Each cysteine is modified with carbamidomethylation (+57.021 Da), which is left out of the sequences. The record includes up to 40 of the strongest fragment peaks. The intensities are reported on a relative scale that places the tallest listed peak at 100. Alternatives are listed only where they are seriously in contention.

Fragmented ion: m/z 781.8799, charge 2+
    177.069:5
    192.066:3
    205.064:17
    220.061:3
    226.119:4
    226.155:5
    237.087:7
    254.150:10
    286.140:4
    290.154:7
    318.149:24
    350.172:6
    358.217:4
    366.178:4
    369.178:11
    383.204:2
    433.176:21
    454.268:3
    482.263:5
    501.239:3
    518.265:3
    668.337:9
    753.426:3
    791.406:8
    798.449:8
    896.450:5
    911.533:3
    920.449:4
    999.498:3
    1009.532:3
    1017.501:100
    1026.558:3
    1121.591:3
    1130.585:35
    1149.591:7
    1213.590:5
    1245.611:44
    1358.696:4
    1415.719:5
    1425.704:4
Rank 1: M(+15.99)GIDLPERVGELW(+31.99), good
Modified residues: oxidation on M1 and dioxidation on W13; Elemental formula: C68H107N17O23S; Monoisotopic mass: 1561.7446 Da; Share of listed intensity explained: 84%; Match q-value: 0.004; From protein: Aspartic protease 4 (asp-4, Q21966); Neutral mass: 1561.745 Da; Order not shown by the fragments: R8-E11
Fragment ions:
177.069 → a2
205.064 → b2
237.087 → y1
254.150 → b3-CH4SO
286.140 → int(GID)
290.154 → a3
318.149 → b3
350.172 → y2
369.178 → b4-CH4SO
383.204 → int(PER)
433.176 → b4
482.263 → b5-CH4SO
668.337 → int(PERVGE)
791.406 → y6
920.449 → y7
999.498 → y8-H2O
1017.501 → y8
1130.585 → y9
1149.591 → b11-CH4SO
1213.590 → b11
1245.611 → y10
1358.696 → y11
1415.719 → y12

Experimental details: The specimen is from Caenorhabditis elegans. Digestion of the proteins employed chymotrypsin.